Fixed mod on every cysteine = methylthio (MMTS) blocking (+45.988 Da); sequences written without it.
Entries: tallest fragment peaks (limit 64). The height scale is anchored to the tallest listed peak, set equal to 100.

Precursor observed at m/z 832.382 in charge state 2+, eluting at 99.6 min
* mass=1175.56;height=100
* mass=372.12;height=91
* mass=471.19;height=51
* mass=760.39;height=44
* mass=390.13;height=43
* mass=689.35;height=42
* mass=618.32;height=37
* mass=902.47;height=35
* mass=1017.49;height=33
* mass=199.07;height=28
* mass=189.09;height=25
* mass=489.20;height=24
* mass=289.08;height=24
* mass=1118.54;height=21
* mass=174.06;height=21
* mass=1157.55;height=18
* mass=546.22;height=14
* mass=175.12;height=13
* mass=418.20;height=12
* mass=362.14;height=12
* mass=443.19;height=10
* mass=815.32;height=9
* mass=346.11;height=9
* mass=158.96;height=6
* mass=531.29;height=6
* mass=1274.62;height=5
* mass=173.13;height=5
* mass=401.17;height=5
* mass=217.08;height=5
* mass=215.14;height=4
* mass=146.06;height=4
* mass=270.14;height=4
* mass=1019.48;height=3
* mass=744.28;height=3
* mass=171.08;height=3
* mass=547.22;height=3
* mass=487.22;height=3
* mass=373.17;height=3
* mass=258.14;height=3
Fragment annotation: 175.12 y1, 418.20 y3, 531.29 y4, 618.32 y5, 689.35 y6, 760.39 y7, 902.47 y9, 1017.49 y10, 1118.54 y11, 1175.56 y12, 1274.62 y13, 174.06 b1, 289.08 b2, 390.13 b3, 489.20 b4, 546.22 b5, 1157.55 y12-H2O, 372.12 b3-H2O, 471.19 b4-H2O, 744.28 b7-H2O, 815.32 b8-H2O, 146.06 a1, 362.14 a3, 189.09 internal DT-CO, 199.07 internal DT-H2O, 217.08 internal DT, 258.14 internal TVG, 373.17 internal DTVG
Proposed sequence: [Acetyl]-MDTVGTDAAAASINER, secure, 99%
Taxon: Saccharomyces cerevisiae
Residues whose order the peaks leave open: N14-E15

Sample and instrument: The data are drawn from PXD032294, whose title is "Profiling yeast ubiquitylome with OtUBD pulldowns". Source organism: Saccharomyces cerevisiae. Recorded for this sample: material: whole cell lysate, affinity pulldown eluate; medium: YPD; time: mid-exponential phase. The peptides result from digestion with trypsin. Instrument = Q Exactive.